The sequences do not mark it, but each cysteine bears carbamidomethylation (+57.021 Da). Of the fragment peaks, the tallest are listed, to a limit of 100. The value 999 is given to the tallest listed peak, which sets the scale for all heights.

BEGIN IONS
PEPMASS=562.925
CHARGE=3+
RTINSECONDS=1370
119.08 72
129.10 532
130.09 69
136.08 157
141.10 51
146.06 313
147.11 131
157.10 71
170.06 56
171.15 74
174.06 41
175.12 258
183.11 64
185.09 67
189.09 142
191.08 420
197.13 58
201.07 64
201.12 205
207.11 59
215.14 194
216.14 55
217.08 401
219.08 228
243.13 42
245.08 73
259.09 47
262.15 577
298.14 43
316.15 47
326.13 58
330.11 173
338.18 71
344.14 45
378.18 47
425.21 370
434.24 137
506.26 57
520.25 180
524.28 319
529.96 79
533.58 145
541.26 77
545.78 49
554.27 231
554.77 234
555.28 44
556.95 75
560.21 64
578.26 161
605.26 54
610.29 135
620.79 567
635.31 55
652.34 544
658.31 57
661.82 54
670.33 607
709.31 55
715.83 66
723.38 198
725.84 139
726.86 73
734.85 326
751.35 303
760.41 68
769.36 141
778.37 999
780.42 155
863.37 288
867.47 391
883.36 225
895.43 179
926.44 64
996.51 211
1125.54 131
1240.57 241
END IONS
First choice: MSEVDEESKQVSYR
Probability correct: 0.99
PTMs: none; Molecular formula: C69H111N19O28S; Calculated monoisotopic mass: 1685.7567 Da; Bonds covered: 13 of 13; Residues the ladder does not order: none
Marked peaks: 175.12 is y1 +R | 338.18 is y2 +Y | 425.21 is y3 +S | 524.28 is y4 +V | 652.34 is y5 +Q | 780.42 is y6 +K | 867.47 is y7 +S | 434.24 is y7++ | 996.51 is y8 +E | 1125.54 is y9 +E | 1240.57 is y10 +D | 620.79 is y10++ | 670.33 is y11++ +V | 734.85 is y12++ +E | 778.37 is y13++ +S | 219.08 is b2 +MS | 635.31 is y5-NH3 | 554.27 is y9-H2O++ | 554.77 is y9-NH3++ | 661.82 is y11-NH3++ | 725.84 is y12-H2O++ | 769.36 is y13-H2O++ | 201.07 is b2-H2O | 330.11 is b3-H2O | 191.08 is a2 | 189.09 is int SE-CO | 216.14 is int SK | 217.08 is int SE | 245.08 is int DE | 259.09 is int EE | 298.14 is int SEV-H2O | 316.15 is int SEV | 326.13 is int EVD-H2O | 344.14 is int EVD | 136.08 is imm(Y)

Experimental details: Enzyme used for proteolysis: trypsin. Source instrument: Q Exactive HF.